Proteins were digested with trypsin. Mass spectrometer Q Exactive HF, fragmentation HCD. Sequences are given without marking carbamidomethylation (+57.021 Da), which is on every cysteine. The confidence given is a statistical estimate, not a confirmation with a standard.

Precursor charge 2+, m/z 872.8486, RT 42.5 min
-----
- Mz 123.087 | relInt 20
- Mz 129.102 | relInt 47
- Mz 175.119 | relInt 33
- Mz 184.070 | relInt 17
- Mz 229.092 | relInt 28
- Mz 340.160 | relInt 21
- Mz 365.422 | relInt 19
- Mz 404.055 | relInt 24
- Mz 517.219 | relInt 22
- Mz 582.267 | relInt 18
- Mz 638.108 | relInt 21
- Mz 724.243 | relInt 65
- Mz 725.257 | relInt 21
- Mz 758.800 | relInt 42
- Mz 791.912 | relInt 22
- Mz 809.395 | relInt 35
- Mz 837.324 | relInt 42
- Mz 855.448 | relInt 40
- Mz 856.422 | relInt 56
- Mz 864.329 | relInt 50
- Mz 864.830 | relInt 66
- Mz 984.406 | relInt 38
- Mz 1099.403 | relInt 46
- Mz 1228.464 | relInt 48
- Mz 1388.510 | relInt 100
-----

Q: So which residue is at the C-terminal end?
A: Arginine, i.e. R.

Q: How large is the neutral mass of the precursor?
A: 1743.683 Da. Working: subtract the proton mass 1.00728 from the m/z, then multiply by 2.

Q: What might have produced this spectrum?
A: NNKCEDFICNCDR (0.99)

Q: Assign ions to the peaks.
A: [(1388.510, "y10"), (864.830, "parent-NH3++ M+1"), (724.243, "y5"), (864.329, "parent-NH3++"), (1228.464, "y9"), (837.324, "y6"), (758.800, "y11++"), (984.406, "y7"), (175.119, "y1"), (229.092, "b2"), (517.219, "b4"), (340.160, "b3-NH3")]

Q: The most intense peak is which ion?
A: The peak at m/z 1388.510 comes from y10, that is, the last 10 residues (CEDFICNCDR), charge 1+.

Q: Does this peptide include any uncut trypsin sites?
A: Number missed: 1, directly after K3.

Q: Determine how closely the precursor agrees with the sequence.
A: The theoretical m/z is 872.8454, which gives an error of +3.6 ppm.

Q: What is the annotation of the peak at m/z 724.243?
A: That's y5 at m/z 724.243, in other words the last 5 residues (CNCDR), charge 1+.